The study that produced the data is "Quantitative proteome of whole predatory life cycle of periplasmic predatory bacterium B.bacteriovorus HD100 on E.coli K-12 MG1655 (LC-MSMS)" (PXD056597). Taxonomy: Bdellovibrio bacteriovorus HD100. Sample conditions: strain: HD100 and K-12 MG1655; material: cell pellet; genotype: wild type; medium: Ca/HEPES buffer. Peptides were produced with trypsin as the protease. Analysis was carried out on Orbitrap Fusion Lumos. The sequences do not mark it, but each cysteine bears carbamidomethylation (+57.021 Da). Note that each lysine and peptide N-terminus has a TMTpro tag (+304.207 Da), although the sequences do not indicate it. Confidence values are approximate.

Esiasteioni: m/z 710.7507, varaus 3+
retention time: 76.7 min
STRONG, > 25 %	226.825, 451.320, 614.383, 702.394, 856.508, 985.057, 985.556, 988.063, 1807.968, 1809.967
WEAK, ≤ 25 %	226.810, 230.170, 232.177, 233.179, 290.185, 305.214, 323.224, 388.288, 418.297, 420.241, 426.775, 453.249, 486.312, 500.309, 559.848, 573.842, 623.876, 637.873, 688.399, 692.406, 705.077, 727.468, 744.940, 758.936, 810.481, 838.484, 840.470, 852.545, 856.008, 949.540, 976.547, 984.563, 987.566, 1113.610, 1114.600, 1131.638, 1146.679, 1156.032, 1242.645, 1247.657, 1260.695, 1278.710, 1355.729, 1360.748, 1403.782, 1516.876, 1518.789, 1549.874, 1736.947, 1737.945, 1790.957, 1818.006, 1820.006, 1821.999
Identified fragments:
| m/z | ion |
|---|---|
| 451.320 | y1+ |
| 614.383 | y2+ |
| 727.468 | y3+ |
| 856.508 | y4+ |
| 984.563 | y5+ |
| 1131.638 | y6+ |
| 1278.710 | y7+ |
| 856.008 | y8++ |
| 420.241 | b1+ |
| 852.545 | b2+ |
| 426.775 | b2++ |
| 500.309 | b3++ |
| 1146.679 | b4+ |
| 573.842 | b4++ |
| 637.873 | b5++ |
| 1403.782 | b6+ |
| 702.394 | b6++ |
| 1516.876 | b7+ |
| 758.936 | b7++ |
| 840.470 | b8++ |
| 1114.600 | y6-NH3+ |
| 1260.695 | y7-H2O+ |
| 705.077 | prec-NH3+++ |
| 305.214 | tag ion |
Best hit: DKFFQELYK
Confidence in the match: 99%
PTMs: only the fixed ones
Elemental formula: C83[13C]21H159N15[15N]6O25
Calculated mass: 2129.2343 Da
Share of listed intensity explained: 40%
Cleavages seen: 8 of 8
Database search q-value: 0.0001
Protein: NADPH-dependent 7-cyano-7-deazaguanine reductase (queF, Q6MRJ2)
Species: Bdellovibrio bacteriovorus
Observed mass: 2129.230 Da
Residues whose order the peaks leave open: none